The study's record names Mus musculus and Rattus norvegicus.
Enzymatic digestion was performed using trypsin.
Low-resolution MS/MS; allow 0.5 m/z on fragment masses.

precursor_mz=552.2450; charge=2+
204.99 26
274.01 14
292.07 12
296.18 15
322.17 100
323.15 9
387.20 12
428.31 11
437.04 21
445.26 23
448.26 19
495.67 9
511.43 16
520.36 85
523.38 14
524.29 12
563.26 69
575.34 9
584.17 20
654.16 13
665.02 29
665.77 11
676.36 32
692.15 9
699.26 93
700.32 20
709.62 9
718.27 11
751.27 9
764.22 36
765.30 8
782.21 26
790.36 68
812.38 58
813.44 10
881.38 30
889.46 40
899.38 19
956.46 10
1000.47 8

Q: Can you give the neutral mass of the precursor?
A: First m/z − 1.00728, then × 2: 1102.475 Da.

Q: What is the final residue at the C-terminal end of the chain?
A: R, that is, arginine.

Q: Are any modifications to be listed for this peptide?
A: Yes, modified as follows: oxidation on M1 and formylation on S5.

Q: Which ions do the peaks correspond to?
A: b2 = 204.99; b3-H2O = 274.01; b3 = 292.07; y2 = 322.17; b4-H2O = 387.20; y3 = 437.04; y4 = 584.17; y5 = 699.26; y5 iso1 = 700.32; b7-H2O = 764.22; b7-H2O iso1 = 765.30; b7 = 782.21; y6 = 812.38; y6 iso1 = 813.44; y7-H2O = 881.38; y7 = 899.38; y8 = 956.46

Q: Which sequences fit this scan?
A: M[Oxidation]GSIS[Formyl]FDFR
Assignment confidence: probable

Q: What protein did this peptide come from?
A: Neurexin-3 (Nrxn3, Q6P9K9, Mus musculus), residues 468 to 476; it is shared, with other genes numbering 3.

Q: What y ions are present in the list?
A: y2, y3, y4, y5, y6, y7 and y8.

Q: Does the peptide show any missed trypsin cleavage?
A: No missed sites.